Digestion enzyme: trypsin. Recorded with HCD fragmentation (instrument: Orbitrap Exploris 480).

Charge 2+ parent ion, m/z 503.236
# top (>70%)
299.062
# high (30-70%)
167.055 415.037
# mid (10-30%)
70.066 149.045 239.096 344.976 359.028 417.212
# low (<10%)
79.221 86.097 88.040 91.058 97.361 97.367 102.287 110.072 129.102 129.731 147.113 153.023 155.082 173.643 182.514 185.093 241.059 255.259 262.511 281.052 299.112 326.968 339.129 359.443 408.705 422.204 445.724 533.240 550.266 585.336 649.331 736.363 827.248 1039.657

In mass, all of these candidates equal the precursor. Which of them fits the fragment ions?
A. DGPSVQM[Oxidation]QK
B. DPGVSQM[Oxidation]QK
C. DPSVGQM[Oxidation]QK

A
Count the b and y ions that match: 7 for A, 5 for B and 4 for C.

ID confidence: 0.99
Marked peaks:
70.066 Imm-P
88.040 a1
129.102 y1-18
147.113 y1
339.129 b4-18
408.705 y7-17^2+
417.212 y7^2+
422.204 y3
445.724 y8^2+
533.240 y4-17
550.266 y4
585.336 y5-64
649.331 y5
736.363 y6